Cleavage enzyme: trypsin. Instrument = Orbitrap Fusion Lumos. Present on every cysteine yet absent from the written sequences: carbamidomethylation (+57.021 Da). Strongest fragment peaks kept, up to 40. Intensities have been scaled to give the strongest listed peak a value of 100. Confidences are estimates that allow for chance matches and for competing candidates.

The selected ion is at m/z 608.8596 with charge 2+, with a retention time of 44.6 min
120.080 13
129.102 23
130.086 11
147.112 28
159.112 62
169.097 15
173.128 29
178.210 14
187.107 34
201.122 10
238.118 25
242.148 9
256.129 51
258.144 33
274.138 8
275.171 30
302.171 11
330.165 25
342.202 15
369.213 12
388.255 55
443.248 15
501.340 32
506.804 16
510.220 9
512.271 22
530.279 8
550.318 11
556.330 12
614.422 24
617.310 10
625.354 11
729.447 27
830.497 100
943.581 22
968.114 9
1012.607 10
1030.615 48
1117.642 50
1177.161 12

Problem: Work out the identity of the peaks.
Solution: 147.112: y1 +K, 275.171: y2 +Q, 388.255: y3 +L, 501.340: y4 +I, 614.422: y5 +L, 729.447: y6 +D, 830.497: y7 +T, 943.581: y8 +L, 1030.615: y9 +S, 1117.642: y10 +S, 187.107: b2 +VS, 274.138: b3 +S, 129.102: y1-H2O, 130.086: y1-NH3, 258.144: y2-NH3, 1012.607: y9-H2O, 506.804: y9-H2O(2+), 550.318: y10-H2O(2+), 169.097: b2-H2O, 256.129: b3-H2O, 369.213: b4-H2O, 159.112: a2, 173.128: SL-CO internal, 201.122: SL internal, 242.148: LQ internal, 302.171: SLT internal, 330.165: LTD internal, 342.202: DLI internal, 443.248: LTDL internal

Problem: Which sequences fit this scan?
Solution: VSSLTDLILQK, probability 0.99

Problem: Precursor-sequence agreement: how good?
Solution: The error is -2.3 ppm, given a calculated m/z of 608.8610.